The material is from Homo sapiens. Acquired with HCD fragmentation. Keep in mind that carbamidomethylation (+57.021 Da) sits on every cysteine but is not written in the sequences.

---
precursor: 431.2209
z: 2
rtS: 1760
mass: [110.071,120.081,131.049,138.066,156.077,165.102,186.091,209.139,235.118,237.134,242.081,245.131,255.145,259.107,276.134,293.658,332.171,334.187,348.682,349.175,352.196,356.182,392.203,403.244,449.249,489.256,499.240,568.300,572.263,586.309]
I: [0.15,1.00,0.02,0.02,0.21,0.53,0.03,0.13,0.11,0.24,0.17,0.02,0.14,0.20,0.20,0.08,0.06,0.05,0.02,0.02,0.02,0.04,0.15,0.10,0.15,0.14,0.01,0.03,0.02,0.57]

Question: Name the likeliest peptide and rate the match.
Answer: FQPPHVH
ID confidence: secure, 99%

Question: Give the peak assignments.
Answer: 110.07: immonium H | 120.08: immonium F | 138.07: y1-H2O | 156.08: y1 | 235.12: internal-PH | 237.13: y2-H2O | 245.13: y4 2+ | 255.15: y2 | 259.11: b2-NH3 | 276.13: b2 | 293.66: y5 2+ | 332.17: internal-PPH | 334.19: internal-PHV | 349.18: y6-NH3 2+ | 392.20: y3 | 489.26: y4 | 586.31: y5

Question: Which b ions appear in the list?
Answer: b2.

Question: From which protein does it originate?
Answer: Metallophosphoesterase MPPED2 (MPPED2, Q15777), residues 36 to 42.